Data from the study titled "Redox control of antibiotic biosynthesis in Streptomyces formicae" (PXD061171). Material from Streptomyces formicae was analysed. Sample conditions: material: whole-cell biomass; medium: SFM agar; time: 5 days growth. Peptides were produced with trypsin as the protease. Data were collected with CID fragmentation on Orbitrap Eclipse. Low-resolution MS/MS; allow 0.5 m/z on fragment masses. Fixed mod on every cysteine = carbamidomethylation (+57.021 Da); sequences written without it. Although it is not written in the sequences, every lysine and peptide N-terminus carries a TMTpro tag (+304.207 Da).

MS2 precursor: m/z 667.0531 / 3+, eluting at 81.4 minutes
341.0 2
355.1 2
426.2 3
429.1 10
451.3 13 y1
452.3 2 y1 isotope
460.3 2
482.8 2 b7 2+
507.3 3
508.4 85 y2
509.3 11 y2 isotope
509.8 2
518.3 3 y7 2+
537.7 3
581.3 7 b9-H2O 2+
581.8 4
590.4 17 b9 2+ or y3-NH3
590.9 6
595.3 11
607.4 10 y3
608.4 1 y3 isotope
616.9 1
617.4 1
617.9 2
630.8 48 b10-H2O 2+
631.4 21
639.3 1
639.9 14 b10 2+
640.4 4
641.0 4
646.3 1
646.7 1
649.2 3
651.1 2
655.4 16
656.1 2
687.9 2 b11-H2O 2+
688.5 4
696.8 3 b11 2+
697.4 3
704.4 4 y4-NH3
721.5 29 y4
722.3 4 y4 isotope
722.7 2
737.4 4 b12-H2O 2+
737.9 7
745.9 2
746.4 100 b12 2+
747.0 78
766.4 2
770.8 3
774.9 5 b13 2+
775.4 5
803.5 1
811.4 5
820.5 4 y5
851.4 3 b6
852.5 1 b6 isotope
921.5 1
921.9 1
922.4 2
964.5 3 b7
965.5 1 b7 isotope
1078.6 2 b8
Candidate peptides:
1. AAFDAALNTVNVGK 99%
PTMs: only the fixed ones | Chemical formula: C77[13C]14H149N19[15N]4O26 | Mass error: -1.0 ppm | Explained intensity: 63% | Bond coverage: 8 of 13 | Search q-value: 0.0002 | Protein: Acyl-CoA dehydrogenase (KY5_7969, A0A291QN75) | Order not fixed by the main ion series: A1-A6